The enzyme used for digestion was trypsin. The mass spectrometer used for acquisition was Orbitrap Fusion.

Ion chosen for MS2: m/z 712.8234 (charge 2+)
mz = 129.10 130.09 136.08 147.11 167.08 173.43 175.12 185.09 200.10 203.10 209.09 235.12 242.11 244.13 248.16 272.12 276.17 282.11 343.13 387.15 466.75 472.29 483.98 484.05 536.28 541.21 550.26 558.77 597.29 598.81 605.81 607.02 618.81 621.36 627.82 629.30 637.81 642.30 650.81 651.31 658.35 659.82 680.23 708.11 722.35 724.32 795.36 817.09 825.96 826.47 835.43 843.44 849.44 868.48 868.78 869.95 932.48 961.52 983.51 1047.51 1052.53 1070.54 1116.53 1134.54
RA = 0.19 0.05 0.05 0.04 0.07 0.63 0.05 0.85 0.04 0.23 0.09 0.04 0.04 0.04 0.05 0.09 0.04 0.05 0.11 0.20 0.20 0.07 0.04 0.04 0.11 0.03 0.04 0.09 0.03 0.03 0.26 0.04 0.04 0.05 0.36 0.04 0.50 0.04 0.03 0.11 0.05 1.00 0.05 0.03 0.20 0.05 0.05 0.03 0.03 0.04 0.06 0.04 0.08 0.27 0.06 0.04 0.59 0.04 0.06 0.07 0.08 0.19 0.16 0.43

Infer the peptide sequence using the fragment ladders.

The uncharged mass of the precursor at m/z 712.8234 (2+) is 1423.632 Da.

y ions, from the C-terminus, starting at water plus a proton (19.018):
y1 175.12: +156.10 = R
y2 276.17: +101.05 = T
y4 536.28: +260.11 = a gap (could be L/I + M(+15.99), or P + Y, in either order)
y5 651.31: +115.03 = D
y6 722.35: +71.04 = A
y7 835.43: +113.08 = L/I
y8 932.48: +97.05 = P
y9 1047.51: +115.03 = D
y10 1134.54: +87.03 = S
Whole peptide (MH+) minus the last y ion: 290.10 = an unassigned stretch

So far the sequence reads [290.10 Da]SDPLAD[260.11 Da]TR, with masses in place of the unread parts. Read L as L or I.

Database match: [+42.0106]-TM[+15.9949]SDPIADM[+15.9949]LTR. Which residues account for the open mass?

290.10: [+42.0106]-TM[+15.9949], 290.094 by calculation
260.11: M[+15.9949]L, 260.119 by calculation
Calculated mass 1423.632 Da; observed 1423.632 Da.

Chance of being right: 99%
Assigned peaks:
y8: 932.48
y10: 1134.54
y8^2: 466.75
y6: 722.35
y10-18: 1116.53
y4: 536.28
y5: 651.31
y10-18^2: 558.77
y9: 1047.51
y4-64: 472.29
y7: 835.43
y1: 175.12
y6-64: 658.35
y2: 276.17